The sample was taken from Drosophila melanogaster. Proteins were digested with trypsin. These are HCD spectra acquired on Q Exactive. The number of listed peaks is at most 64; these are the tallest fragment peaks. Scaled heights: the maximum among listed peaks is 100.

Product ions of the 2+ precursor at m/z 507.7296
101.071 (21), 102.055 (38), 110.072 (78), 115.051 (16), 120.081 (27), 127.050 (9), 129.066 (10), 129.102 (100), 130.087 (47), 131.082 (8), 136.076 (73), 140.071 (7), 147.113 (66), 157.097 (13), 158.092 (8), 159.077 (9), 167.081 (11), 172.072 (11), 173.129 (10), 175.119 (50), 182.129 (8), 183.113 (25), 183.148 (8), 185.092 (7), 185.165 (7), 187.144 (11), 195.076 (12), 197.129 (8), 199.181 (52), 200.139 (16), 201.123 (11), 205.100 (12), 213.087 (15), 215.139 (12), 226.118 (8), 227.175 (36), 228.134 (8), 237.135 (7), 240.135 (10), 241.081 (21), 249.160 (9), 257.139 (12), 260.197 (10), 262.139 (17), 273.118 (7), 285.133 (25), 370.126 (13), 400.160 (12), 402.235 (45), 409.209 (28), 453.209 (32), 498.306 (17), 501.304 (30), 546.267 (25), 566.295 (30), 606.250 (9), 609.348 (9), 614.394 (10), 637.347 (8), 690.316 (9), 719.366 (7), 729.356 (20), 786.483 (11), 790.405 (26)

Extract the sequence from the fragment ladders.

Converting the precursor at m/z 507.7296 (2+) to neutral mass gives 1013.445 Da.

The y ions, taken from the C-terminus, build up from water plus a proton (19.018):
y1 147.113: +128.095 = K
y2 262.139: +115.026 = D
y3 409.209: +147.070 = F
y4 546.267: +137.058 = H
Delta (MH+ - last y): 468.18 = a gap, not read here

The b series is read from the N-terminus and starts from a proton (1.007):
b2 241.081: +240.074 = possibly C + H (order not shown)
b3 370.126: +129.045 = E
b5 606.250: +236.124 = possibly H + V (order not shown)
Difference between MH+ less water and the last b ion: 390.19 = a gap, not read here

b 370.126 plus y 546.267 differs from the neutral mass plus two protons by 99.07 = V

What the steps support is (240.074 Da)EVHFDK; they leave the rest open.

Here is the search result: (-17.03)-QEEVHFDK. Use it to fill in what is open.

240.074 Da is (-17.03)-QE, whose residues add up to 240.075.
Calculated mass 1013.445 Da; observed 1013.445 Da.

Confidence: 0.99
Interpreted peaks:
101.071: Q immonium
102.055: E immonium
110.072: H immonium
120.081: F immonium
129.102: y1-H2O
130.087: y1-NH3
147.113: y1
213.087: a2
241.081: b2
262.139: y2
370.126: b3
400.160: int. HFD
409.209: y3
546.267: y4
606.250: b5